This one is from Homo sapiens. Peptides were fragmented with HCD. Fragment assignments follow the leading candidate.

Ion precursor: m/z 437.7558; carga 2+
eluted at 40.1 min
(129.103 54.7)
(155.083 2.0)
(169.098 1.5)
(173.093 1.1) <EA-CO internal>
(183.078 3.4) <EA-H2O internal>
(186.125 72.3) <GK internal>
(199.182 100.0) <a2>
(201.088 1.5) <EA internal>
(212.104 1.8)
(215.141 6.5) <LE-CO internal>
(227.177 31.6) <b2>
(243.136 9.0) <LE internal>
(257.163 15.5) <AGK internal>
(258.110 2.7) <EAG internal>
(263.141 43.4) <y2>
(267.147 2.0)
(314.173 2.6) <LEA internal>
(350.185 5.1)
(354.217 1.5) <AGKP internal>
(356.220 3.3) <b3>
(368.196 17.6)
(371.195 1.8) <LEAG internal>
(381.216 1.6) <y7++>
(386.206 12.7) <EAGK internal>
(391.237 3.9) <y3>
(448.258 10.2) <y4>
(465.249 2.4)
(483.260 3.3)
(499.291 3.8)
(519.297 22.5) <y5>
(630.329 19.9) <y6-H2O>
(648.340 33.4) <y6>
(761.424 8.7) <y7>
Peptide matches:
  LLEAGKPF (firm, 99%)
Modified residues: none | Monoisotopic mass: 873.4960 Da | Intensity explained: 81% | Cleavages seen: 6 of 7 | Protein: Short/branched chain specific acyl-CoA dehydrogenase, mitochondrial (ACADSB, P45954) | Taxon: Homo sapiens